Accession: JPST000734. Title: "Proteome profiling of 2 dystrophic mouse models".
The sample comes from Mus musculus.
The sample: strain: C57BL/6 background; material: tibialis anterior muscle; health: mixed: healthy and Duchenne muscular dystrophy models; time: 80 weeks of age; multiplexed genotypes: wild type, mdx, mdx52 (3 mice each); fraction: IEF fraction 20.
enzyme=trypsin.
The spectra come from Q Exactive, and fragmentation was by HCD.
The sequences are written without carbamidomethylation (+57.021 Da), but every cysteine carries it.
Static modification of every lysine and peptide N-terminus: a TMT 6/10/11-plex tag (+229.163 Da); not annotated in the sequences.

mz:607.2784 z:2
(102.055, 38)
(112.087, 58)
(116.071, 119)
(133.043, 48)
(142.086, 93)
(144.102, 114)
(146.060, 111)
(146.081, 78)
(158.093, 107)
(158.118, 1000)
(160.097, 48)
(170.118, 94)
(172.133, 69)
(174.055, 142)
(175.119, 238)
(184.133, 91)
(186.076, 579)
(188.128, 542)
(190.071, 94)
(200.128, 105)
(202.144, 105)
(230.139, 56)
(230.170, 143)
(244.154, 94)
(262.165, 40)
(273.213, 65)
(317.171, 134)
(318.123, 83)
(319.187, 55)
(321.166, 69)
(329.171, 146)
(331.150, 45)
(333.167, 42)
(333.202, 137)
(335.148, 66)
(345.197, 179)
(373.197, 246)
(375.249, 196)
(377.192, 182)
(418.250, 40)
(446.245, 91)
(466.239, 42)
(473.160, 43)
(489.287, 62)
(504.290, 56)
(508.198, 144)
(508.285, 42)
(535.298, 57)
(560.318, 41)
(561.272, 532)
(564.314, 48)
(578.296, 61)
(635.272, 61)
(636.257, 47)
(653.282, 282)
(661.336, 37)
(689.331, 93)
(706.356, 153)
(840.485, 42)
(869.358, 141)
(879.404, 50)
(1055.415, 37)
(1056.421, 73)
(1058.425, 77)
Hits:
- DTDQW[+3.9949]CR, 90%
Modifications: oxidation to kynurenine on W5 | Precursor error: +2.2 ppm | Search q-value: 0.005 | From protein: Titin (Ttn, A2ASS6) | Taxon: Mus musculus | Observed mass: 1212.542 Da | Stretches of unproven order: none
Assignments:
(102.055, 38) <none>
(112.087, 58) <immonium R-17>
(116.071, 119) <none>
(133.043, 48) <immonium C(cam)>
(142.086, 93) <none>
(144.102, 114) <none>
(146.060, 111) <none>
(146.081, 78) <none>
(158.093, 107) <y1-17>
(158.118, 1000) <none>
(160.097, 48) <none>
(170.118, 94) <none>
(172.133, 69) <none>
(174.055, 142) <none>
(175.119, 238) <y1>
(184.133, 91) <none>
(186.076, 579) <none>
(188.128, 542) <none>
(190.071, 94) <none>
(200.128, 105) <none>
(202.144, 105) <none>
(230.139, 56) <none>
(230.170, 143) <cleaved tag>
(244.154, 94) <none>
(262.165, 40) <none>
(273.213, 65) <none>
(317.171, 134) <none>
(318.123, 83) <y2-17>
(319.187, 55) <none>
(321.166, 69) <none>
(329.171, 146) <none>
(331.150, 45) <none>
(333.167, 42) <none>
(333.202, 137) <none>
(335.148, 66) <y2>
(345.197, 179) <b1>
(373.197, 246) <none>
(375.249, 196) <none>
(377.192, 182) <none>
(418.250, 40) <a2>
(446.245, 91) <b2>
(466.239, 42) <none>
(473.160, 43) <none>
(489.287, 62) <none>
(504.290, 56) <none>
(508.198, 144) <y3-17>
(508.285, 42) <none>
(535.298, 57) <none>
(560.318, 41) <none>
(561.272, 532) <b3>
(564.314, 48) <none>
(578.296, 61) <none>
(635.272, 61) <y4-18>
(636.257, 47) <y4-17>
(653.282, 282) <y4>
(661.336, 37) <a4>
(689.331, 93) <b4>
(706.356, 153) <none>
(840.485, 42) <none>
(869.358, 141) <y6>
(879.404, 50) <b5>
(1055.415, 37) <none>
(1056.421, 73) <none>
(1058.425, 77) <none>